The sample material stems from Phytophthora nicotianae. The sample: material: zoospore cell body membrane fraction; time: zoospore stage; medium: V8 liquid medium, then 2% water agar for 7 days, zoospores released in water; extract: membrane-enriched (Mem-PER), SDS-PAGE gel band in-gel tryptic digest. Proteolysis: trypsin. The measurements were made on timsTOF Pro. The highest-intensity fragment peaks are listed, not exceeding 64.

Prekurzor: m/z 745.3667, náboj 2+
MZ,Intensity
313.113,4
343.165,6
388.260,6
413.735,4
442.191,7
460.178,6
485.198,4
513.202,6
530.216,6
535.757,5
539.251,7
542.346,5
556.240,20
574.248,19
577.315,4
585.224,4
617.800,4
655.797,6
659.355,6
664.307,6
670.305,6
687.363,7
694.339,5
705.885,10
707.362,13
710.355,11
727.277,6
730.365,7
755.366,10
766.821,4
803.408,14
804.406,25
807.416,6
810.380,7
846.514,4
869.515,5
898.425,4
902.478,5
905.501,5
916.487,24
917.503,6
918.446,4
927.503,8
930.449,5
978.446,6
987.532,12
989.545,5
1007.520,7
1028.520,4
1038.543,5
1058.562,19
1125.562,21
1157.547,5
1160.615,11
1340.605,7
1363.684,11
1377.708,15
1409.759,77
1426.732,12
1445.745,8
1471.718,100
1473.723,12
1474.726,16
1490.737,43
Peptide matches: {"NSETAAINWDAVAK": "fairly confident"}
PTMs: none; Elemental formula: C64H100N18O23; Precursor mass error: -1.4 ppm; Intensity explained: 17%; Backbone bonds with an ion: 5 of 13; Observed mass: 1488.719 Da; Residues whose order the peaks leave open: N1-T4, N8-D10, A11-K14
Ion assignments: 916.49 is y8; 556.24 is b6-H2O; 1058.56 is y10; 574.25 is b6; 803.41 is y7; 987.53 is y9; 670.31 is b7-NH3; 388.26 is y4; 485.20 is b5-H2O; 313.11 is b3-H2O